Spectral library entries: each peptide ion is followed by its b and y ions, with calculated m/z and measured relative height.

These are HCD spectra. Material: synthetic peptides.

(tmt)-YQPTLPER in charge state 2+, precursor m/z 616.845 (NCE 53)
175.119   100 [y1]
393.234   94 [b1]
521.292   78 [b2]
401.214   24 [y3]
514.298   6 [y4]
304.162   5 [y2]
719.393   5 [b4]
618.345   4 [b3]
712.399   4 [y6]
615.346   2 [y5]
308.177   1 [y5^2]

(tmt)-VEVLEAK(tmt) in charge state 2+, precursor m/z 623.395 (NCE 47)
458.281   100 [b2]
329.239   41 [b1]
557.350   31 [b3]
447.313   25 [y2]
376.276   21 [y1]
459.279   20 [y6^2]
670.434   13 [b4]
576.355   9 [y3]
799.476   7 [b5]
689.440   6 [y4]
788.508   3 [y5]
917.551   2 [y6]

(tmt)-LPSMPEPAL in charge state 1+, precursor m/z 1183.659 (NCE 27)
658.380   100 [b4]
841.412   73 [y8]
884.475   60 [b6]
343.254   48 [b1]
526.287   33 [y5]
300.192   24 [y3]
527.339   14 [b3]
1052.565   12 [b8]
657.328   8 [y6]
440.307   4 [b2]
755.432   3 [b5]
981.528   2 [b7]
429.234   1 [y4]